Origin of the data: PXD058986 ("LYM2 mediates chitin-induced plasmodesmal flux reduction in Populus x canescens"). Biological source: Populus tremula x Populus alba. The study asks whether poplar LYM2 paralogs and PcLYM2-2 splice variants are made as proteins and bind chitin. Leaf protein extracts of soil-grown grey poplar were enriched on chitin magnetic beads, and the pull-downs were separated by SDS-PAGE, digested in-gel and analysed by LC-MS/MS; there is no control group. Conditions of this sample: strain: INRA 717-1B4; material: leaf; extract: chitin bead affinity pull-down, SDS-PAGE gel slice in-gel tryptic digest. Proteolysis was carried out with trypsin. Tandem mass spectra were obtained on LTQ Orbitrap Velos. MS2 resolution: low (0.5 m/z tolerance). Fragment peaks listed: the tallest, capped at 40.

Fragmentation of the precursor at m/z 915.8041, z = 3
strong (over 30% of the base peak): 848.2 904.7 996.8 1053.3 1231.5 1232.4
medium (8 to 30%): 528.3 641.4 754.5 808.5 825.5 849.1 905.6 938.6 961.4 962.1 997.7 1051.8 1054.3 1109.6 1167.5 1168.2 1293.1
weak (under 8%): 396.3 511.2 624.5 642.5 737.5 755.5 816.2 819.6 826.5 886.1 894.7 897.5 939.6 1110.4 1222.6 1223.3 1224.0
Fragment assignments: y14 2+ at 819.6, y15 2+ at 848.2, y16 2+ at 904.7, y17 2+ at 961.4, y18 2+ at 996.8, y19 2+ at 1053.3, y20 2+ at 1109.6, y21 2+ at 1167.5, y22 2+ at 1231.5, b4 at 528.3, b5 at 641.4, b6 at 754.5, b7 at 825.5, b8 at 938.6, b3-NH3 at 396.3, b4-NH3 at 511.2, b7-NH3 at 808.5, b5 isotope at 642.5, b6 isotope at 755.5, b7 isotope at 826.5, b8 isotope at 939.6
Peptide: [+57.0215]-NLQDIIAILGM[+15.9949]DELSEDDKLTVAR
Estimated confidence: speculative
Neutral mass: 2744.390 Da